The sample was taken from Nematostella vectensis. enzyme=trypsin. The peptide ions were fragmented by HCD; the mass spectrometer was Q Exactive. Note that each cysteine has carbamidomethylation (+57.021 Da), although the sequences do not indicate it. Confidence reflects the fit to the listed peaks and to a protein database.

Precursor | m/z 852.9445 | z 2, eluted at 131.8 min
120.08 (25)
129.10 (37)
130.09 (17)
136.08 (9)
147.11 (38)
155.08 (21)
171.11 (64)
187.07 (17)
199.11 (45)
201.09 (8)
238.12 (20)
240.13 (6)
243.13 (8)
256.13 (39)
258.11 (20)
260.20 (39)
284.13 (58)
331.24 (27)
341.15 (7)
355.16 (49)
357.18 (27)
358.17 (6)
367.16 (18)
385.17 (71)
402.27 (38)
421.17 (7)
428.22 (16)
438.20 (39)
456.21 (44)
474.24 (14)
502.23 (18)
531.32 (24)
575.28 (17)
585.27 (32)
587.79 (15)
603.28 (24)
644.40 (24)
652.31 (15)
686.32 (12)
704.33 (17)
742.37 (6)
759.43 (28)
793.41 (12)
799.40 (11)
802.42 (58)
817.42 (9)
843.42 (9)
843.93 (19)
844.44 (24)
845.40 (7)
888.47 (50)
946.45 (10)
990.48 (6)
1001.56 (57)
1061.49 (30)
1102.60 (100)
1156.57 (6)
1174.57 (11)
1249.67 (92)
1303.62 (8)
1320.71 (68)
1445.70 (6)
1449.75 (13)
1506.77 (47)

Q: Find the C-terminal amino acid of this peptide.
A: Lysine (K)

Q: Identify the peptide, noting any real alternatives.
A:
#1 TPGEAFTLEDIEAALK, probability 99%

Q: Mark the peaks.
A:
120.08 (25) immonium F
129.10 (37) y1-H2O
130.09 (17) y1-NH3
136.08 (9) unknown
147.11 (38) y1
155.08 (21) internal PG
171.11 (64) a2
187.07 (17) internal GE
199.11 (45) b2
201.09 (8) internal EA
238.12 (20) b3-H2O
240.13 (6) unknown
243.13 (8) internal LE
256.13 (39) b3
258.11 (20) internal GEA
260.20 (39) y2
284.13 (58) internal PGE
331.24 (27) y3
341.15 (7) unknown
355.16 (49) internal PGEA
357.18 (27) a4
358.17 (6) internal LED
367.16 (18) b4-H2O
385.17 (71) b4
402.27 (38) y4
421.17 (7) unknown
428.22 (16) a5
438.20 (39) b5-H2O
456.21 (44) b5
474.24 (14) unknown
502.23 (18) internal PGEAF
531.32 (24) y5
575.28 (17) a6
585.27 (32) b6-H2O
587.79 (15) unknown
603.28 (24) b6
644.40 (24) y6
652.31 (15) unknown
686.32 (12) b7-H2O
704.33 (17) b7
742.37 (6) unknown
759.43 (28) y7
793.41 (12) y15-H2O^2+
799.40 (11) b8-H2O
802.42 (58) y15^2+
817.42 (9) b8
843.42 (9) unknown
843.93 (19) p-H2O^2+
844.44 (24) p-NH3^2+
845.40 (7) unknown
888.47 (50) y8
946.45 (10) b9
990.48 (6) unknown
1001.56 (57) y9
1061.49 (30) b10
1102.60 (100) y10
1156.57 (6) unknown
1174.57 (11) b11
1249.67 (92) y11
1303.62 (8) b12
1320.71 (68) y12
1445.70 (6) unknown
1449.75 (13) y13
1506.77 (47) y14

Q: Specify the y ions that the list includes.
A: y1, y2, y3, y4, y5, y6, y7, y8, y9, y10, y11, y12, y13, y14 and y15.

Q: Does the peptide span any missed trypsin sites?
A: No.